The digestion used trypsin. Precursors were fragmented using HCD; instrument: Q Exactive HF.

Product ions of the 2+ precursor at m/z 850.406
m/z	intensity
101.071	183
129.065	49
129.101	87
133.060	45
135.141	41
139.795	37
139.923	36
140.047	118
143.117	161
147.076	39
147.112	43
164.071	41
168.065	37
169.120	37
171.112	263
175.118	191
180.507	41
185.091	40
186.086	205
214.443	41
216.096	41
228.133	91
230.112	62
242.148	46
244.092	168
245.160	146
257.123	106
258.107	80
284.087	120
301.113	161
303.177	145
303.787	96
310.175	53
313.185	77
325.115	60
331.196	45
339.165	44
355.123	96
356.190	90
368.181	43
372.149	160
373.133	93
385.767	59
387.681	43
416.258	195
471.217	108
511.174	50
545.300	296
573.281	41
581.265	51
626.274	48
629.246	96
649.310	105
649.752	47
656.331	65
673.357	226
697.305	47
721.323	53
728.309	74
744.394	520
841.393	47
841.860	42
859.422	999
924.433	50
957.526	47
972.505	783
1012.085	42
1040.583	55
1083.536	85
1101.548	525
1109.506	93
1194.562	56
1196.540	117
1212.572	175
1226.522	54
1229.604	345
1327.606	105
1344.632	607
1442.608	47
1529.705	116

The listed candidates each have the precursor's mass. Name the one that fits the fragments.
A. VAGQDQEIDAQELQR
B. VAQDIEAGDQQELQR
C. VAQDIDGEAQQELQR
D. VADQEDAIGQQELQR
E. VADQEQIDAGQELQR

Option A: VAGQDQEIDAQELQR. The counts of b and y ions that match are 17 for A, 8 for B, 7 for C, 7 for D and 7 for E.

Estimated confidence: fairly high
Identified fragments:
y7 859.42
y8 972.51
y11 1344.63
y9 1101.55
y6 744.39
y10 1229.60
y4 545.30
b2 171.11
y5 673.36
internal-GQ 186.09
y3 416.26
y1 175.12
imm. Q 101.07
y10-17 1212.57
internal-QD 244.09
a2 143.12
internal-GQD 301.11
internal-QDQ 372.15
y2 303.18
y13 1529.71
b5 471.22
internal-AGQ 257.12
y11-17 1327.61
internal-DQE-18 355.12
internal-DQE 373.13
b3 228.13
b4 356.19
y9-18 1083.54
internal-QE 258.11
y5-17 656.33
internal-QE-28 230.11
b6-18 581.27
internal-AG 129.07
b8 841.39
internal-LQ 242.15
b4-17 339.17
internal-QD-28 216.10